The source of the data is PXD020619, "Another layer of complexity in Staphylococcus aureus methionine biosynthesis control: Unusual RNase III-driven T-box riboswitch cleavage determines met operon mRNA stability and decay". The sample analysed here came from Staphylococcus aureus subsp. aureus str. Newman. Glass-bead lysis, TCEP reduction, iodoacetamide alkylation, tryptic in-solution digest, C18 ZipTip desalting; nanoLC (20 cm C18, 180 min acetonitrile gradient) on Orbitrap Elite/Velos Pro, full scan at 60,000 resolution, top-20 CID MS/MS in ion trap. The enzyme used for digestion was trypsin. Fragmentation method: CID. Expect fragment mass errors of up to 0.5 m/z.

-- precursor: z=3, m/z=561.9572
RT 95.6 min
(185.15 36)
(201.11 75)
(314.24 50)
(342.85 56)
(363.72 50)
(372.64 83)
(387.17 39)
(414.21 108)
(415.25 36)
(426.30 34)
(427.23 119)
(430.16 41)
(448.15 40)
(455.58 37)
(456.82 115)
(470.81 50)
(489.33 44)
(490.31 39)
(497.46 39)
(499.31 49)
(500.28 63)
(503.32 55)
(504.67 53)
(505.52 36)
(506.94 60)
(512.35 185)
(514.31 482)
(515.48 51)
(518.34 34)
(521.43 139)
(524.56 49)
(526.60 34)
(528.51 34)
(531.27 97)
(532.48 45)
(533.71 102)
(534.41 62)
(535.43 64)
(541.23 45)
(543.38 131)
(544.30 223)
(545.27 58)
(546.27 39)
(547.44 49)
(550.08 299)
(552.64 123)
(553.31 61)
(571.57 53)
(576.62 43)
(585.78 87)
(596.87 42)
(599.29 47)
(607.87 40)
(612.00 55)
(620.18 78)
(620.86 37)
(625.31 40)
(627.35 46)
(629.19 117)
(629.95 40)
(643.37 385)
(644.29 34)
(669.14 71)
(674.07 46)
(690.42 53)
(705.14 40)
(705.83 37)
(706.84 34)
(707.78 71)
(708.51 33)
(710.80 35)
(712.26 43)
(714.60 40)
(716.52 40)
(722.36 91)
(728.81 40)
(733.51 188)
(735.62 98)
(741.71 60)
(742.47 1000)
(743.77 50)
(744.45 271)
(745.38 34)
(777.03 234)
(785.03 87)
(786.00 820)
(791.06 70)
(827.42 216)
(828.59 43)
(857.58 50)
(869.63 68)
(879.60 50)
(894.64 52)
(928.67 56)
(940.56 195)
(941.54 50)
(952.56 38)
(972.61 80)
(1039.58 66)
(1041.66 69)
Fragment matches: y12 2+ = 742.47, y13 2+ = 786.00, y4 = 514.31, y5 = 643.37, y6 = 744.45, y13-H2O 2+ = 777.03, b7 = 827.42, b8 = 940.56, y12-H2O 2+ = 733.51, b9-H2O 2+ = 512.35, b9 2+ = 521.43, y9 2+ = 543.38, y3 = 427.23, b11 2+ = 629.19, b7 2+ = 414.21, b10 2+ = 585.78, y6 2+ = 372.64, y8 = 972.61, b2 = 201.11, b9 = 1041.66, y4 isotope = 515.48, y2 = 314.24, b8 isotope = 941.54, y7 = 857.58, b8 2+ = 470.81, b5 = 599.29, b7 isotope = 828.59, y5-H2O = 625.31, y1 = 185.15, y5 isotope = 644.29, y6 isotope = 745.38
Candidate peptides:
* ISFNHIDITESLER(+10.01) [secure, 99%]
Modified residues: a heavy SILAC label on R14
Chemical formula: C67[13C]6H116N16[15N]4O25
Monoisotopic mass: 1682.8503 Da
Precursor mass error: -0.3 ppm
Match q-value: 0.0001
From protein: Probable cytosol aminopeptidase (ampA, A0A0H3K700)
Protein's organism: Staphylococcus aureus
Precursor neutral mass: 1682.850 Da
Residues the ladder does not order: F3-H5